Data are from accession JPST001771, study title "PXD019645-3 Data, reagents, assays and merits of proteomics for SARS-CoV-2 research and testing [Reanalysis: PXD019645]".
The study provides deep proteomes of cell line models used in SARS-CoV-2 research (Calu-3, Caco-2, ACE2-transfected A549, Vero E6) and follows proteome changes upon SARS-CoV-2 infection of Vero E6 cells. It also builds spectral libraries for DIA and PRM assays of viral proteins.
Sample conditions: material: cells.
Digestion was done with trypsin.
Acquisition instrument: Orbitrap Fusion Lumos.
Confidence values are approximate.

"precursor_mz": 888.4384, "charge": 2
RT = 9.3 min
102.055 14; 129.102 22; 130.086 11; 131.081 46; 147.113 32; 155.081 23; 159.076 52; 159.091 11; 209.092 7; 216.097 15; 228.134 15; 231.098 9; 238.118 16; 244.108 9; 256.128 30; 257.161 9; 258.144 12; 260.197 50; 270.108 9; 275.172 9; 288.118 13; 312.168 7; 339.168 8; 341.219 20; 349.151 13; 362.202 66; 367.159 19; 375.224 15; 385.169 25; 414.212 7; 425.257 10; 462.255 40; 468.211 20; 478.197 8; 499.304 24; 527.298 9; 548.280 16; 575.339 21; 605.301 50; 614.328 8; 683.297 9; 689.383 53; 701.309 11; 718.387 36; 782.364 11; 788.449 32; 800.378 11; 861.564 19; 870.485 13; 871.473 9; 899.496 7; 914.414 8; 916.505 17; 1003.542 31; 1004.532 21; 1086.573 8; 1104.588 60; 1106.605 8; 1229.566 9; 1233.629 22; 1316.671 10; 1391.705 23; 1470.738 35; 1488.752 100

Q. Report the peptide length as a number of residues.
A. It has 17 residues.

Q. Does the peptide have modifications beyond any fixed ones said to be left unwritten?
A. No, none to report.

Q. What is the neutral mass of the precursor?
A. 1774.862 Da. Working: subtract the proton mass 1.00728 from the m/z, then multiply by 2.

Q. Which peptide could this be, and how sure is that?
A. SAEPGTETSQVNLSDLK
Reliability: secure, 99%

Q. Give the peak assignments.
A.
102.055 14 imm E; 129.102 22 y1-H2O; 130.086 11 y1-NH3; 131.081 46 a2; 147.113 32 y1; 155.081 23 internal PG; 159.076 52 b2; 159.091 11 unassigned; 209.092 7 unassigned; 216.097 15 internal SQ; 228.134 15 internal QV; 231.098 9 internal TE; 238.118 16 internal PGT-H2O; 244.108 9 unassigned; 256.128 30 internal PGT; 257.161 9 unassigned; 258.144 12 unassigned; 260.197 50 y2; 270.108 9 b3-H2O; 275.172 9 unassigned; 288.118 13 b3; 312.168 7 unassigned; 339.168 8 unassigned; 341.219 20 unassigned; 349.151 13 unassigned; 362.202 66 unassigned; 367.159 19 b4-H2O; 375.224 15 y3; 385.169 25 b4; 414.212 7 unassigned; 425.257 10 unassigned; 462.255 40 y4; 468.211 20 unassigned; 478.197 8 unassigned; 499.304 24 unassigned; 527.298 9 unassigned; 548.280 16 unassigned; 575.339 21 y5; 605.301 50 unassigned; 614.328 8 unassigned; 683.297 9 unassigned; 689.383 53 y6; 701.309 11 unassigned; 718.387 36 unassigned; 782.364 11 unassigned; 788.449 32 y7; 800.378 11 unassigned; 861.564 19 unassigned; 870.485 13 unassigned; 871.473 9 unassigned; 899.496 7 unassigned; 914.414 8 unassigned; 916.505 17 y8; 1003.542 31 y9; 1004.532 21 unassigned; 1086.573 8 y10-H2O; 1104.588 60 y10; 1106.605 8 unassigned; 1229.566 9 unassigned; 1233.629 22 y11; 1316.671 10 y12-H2O; 1391.705 23 y13; 1470.738 35 y14-H2O; 1488.752 100 y14

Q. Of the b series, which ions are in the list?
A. b2, b3 and b4.

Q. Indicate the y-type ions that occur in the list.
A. y1, y2, y3, y4, y5, y6, y7, y8, y9, y10, y11, y13 and y14.